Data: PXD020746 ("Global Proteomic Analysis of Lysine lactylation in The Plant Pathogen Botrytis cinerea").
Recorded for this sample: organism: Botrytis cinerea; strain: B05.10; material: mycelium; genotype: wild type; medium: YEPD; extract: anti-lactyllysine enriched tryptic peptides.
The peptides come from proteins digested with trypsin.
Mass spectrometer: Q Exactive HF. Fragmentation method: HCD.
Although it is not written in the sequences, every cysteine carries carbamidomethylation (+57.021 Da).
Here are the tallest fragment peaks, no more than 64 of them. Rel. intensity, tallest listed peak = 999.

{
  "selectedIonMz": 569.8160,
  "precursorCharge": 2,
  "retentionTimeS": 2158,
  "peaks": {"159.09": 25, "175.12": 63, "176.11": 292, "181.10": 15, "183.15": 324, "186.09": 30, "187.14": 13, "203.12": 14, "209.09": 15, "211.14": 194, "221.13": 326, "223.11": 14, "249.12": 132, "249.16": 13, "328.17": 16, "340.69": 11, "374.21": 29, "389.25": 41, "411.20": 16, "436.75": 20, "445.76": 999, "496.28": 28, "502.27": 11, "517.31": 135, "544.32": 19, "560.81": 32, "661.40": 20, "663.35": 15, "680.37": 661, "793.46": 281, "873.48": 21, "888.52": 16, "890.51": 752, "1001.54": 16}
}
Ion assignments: 175.12: y1+ +R, 389.25: y2+ +K(+86.04), 517.31: y3+ +Q, 680.37: y4+ +Y, 340.69: y4++, 793.46: y5+ +L, 890.51: y6+ +P, 445.76: y6++, 496.28: y7++ +T, 249.12: b2+ +FT, 663.35: y4-NH3+, 873.48: y6-NH3+, 328.17: b3-H2O+, 221.13: a2+, 560.81: precursor-H2O++, 183.15: int PL-CO, 211.14: int PL, 374.21: int PLY, 502.27: int PLYQ
Matches:
- FTPLYQK(+86.04)R | 90%
Calculated mass: 1137.6182 Da
Matched intensity: 88%
Bond coverage: 7 of 7
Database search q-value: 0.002
Order not fixed by the main ion series: none